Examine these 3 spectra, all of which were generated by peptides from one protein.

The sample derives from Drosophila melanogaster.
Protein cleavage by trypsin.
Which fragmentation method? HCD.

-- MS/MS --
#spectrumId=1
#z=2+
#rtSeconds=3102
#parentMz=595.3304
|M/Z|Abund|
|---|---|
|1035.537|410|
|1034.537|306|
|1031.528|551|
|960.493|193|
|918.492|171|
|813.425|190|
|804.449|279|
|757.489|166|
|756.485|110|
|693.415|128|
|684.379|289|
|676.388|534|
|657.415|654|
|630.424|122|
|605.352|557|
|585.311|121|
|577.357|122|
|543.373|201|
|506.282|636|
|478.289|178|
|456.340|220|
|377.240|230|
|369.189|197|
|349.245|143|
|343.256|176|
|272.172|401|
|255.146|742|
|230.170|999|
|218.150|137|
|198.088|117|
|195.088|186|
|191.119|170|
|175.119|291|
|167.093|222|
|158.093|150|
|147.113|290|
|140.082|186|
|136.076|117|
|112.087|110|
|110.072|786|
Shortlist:
- [+229.1629]-FEVAQNPR - 99%
Matched peaks:
| m/z | ion |
|---|---|
| 112.087 | R-NH3 immonium |
| 158.093 | y1-NH3 |
| 175.119 | y1 |
| 230.170 | cleaved tag |
| 255.146 | y2-NH3 |
| 272.172 | y2 |
| 349.245 | a1 |
| 369.189 | y3-NH3 |
| 377.240 | b1 |
| 478.289 | a2 |
| 506.282 | b2 |
| 577.357 | a3 |
| 585.311 | y5 |
| 605.352 | b3 |
| 676.388 | b4 |
| 684.379 | y6 |
| 804.449 | b5 |
| 813.425 | y7 |
| 918.492 | b6 |

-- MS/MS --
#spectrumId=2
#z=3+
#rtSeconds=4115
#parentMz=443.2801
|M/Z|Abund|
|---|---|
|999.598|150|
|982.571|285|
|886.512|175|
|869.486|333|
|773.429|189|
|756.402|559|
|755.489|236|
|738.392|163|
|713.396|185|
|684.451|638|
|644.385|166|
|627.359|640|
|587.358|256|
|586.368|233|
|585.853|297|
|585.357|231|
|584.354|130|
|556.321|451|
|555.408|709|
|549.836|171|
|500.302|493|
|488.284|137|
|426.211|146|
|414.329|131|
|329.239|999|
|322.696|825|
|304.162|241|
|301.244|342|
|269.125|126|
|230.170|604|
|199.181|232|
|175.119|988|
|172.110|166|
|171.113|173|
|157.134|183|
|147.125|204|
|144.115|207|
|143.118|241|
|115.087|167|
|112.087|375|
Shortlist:
- [+229.1629]-VLLEALRER - 99%
Matched peaks:
| m/z | ion |
|---|---|
| 112.087 | R-NH3 immonium |
| 175.119 | y1 |
| 230.170 | cleaved tag |
| 301.244 | a1 |
| 304.162 | y2 |
| 322.696 | y5++ |
| 329.239 | b1 |
| 414.329 | a2 |
| 500.302 | y8++ |
| 555.408 | b3 |
| 556.321 | y4-NH3 |
| 627.359 | y5-NH3 |
| 644.385 | y5 |
| 684.451 | b4 |
| 755.489 | b5 |
| 756.402 | y6-NH3 |
| 773.429 | y6 |
| 869.486 | y7-NH3 |
| 886.512 | y7 |
| 982.571 | y8-NH3 |
| 999.598 | y8 |

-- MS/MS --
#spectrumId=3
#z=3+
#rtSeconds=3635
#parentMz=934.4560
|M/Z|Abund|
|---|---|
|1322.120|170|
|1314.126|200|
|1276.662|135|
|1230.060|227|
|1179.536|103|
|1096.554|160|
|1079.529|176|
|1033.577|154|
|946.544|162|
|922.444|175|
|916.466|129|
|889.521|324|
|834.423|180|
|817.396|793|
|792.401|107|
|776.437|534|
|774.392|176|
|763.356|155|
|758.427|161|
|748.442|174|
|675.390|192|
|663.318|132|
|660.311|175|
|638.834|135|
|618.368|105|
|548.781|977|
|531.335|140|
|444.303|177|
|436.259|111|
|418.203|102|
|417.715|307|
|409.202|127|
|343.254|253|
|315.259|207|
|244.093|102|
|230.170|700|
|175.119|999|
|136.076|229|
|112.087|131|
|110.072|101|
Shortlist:
- [+229.1629]-LTSSGTLGSNEAENDYVPYRQDR - 99%
Matched peaks:
| m/z | ion |
|---|---|
| 112.087 | R-NH3 immonium |
| 136.076 | Y immonium |
| 175.119 | y1 |
| 230.170 | cleaved tag |
| 244.093 | NE internal |
| 315.259 | a1 |
| 343.254 | b1 |
| 409.202 | y6-NH3++ |
| 417.715 | y6++ |
| 418.203 | y3 |
| 444.303 | b2 |
| 531.335 | b3 |
| 548.781 | y8++ |
| 618.368 | b4 |
| 660.311 | PYRQD internal |
| 663.318 | y10++ |
| 675.390 | b5 |
| 748.442 | a6 |
| 758.427 | b6-H2O |
| 763.356 | y12++ |
| 776.437 | b6 |
| 817.396 | y6-NH3 |
| 834.423 | y6 |
| 889.521 | b7 |
| 916.466 | y7-NH3 |
| 946.544 | b8 |
| 1033.577 | b9 |
| 1079.529 | y8-NH3 |
| 1096.554 | y8 |
| 1179.536 | y21++ |
| 1230.060 | y22++ |
| 1276.662 | b11 |
| 1314.126 | b22++ |

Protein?
Transcription termination factor, mitochondrial (mTTF, Q9V3F3).

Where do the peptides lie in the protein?
LTSSGTLGSNEAENDYVPYRQDR (44-66), VLLEALRER (74-82), FEVAQNPR (347-354).

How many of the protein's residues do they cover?
Of the 410 residues in the protein, the peptides cover 40, or 10%.